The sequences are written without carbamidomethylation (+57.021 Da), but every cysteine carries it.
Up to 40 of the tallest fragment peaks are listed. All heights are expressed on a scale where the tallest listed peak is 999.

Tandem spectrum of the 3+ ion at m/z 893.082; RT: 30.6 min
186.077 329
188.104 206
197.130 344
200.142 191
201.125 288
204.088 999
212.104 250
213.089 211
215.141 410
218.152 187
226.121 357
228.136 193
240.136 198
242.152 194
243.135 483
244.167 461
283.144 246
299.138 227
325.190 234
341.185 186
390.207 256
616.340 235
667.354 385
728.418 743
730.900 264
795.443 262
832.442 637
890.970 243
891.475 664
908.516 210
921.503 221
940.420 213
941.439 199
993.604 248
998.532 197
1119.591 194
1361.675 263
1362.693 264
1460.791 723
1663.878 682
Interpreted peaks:
mz,ion
186.077,HexNAc-H2O
200.142,y2-H2O
201.125,y2-NH3
204.088,HexNAc
215.141,a2
218.152,y2
243.135,b2
390.207,b3
667.354,y6
730.900,Y0++
795.443,y7
832.442,Y1++
891.475,b7-NH3
908.516,y8
1460.791,Y0
1663.878,Y1
Likeliest peptide: IEFYLKNFTSAK plus an N-glycan near 1216 Da; its composition is open (0.90)
Precursor neutral mass: 2676.224 Da

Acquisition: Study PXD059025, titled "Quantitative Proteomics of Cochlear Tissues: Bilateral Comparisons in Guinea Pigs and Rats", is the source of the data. The study's record names Rattus norvegicus and Cavia porcellus. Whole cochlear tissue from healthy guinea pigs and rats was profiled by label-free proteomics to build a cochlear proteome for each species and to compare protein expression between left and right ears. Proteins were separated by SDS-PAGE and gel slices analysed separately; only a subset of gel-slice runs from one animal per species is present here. The sample: run type: fraction series; material: cochlea (whole tissue); health: healthy; extract: SDS-PAGE in-gel trypsin digest; fraction: gel slice 4. Enzyme: trypsin. Instrument: Q Exactive; fragmentation: HCD.